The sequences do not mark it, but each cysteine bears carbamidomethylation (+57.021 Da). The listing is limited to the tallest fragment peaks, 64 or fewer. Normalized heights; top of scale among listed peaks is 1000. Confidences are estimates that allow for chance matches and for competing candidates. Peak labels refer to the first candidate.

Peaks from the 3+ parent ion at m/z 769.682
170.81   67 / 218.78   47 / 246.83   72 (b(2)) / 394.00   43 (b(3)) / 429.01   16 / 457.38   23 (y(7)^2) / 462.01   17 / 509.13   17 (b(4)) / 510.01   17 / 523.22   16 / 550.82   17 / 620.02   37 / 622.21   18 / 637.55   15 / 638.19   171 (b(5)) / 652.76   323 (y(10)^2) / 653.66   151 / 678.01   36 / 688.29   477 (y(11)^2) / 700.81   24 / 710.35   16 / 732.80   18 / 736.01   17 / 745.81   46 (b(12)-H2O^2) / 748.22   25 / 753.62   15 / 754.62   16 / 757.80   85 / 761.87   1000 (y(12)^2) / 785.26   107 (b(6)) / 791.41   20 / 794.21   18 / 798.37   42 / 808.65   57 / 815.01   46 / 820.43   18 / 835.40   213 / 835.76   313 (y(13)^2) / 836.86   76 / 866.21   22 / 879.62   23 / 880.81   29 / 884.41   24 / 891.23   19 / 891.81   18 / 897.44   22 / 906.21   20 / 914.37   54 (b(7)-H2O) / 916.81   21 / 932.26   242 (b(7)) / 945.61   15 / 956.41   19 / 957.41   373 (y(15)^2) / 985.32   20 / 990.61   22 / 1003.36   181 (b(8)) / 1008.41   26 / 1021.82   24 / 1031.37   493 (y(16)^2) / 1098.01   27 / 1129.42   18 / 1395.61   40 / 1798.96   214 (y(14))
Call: DMFDEFFAPFFNQRPENR
How sure: 99%
Modifications: none; Chemical formula: C106H143N27O30S; Protein's organism: Desulfobacula toluolica

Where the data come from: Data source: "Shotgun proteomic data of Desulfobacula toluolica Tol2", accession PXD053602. Taxonomy: Desulfobacula toluolica Tol2. Conditions of this sample: strain: Tol2; material: cells. Protease: trypsin. Instrument used: Bruker Daltonics amaZon series. Low-resolution MS/MS; allow 0.5 m/z on fragment masses.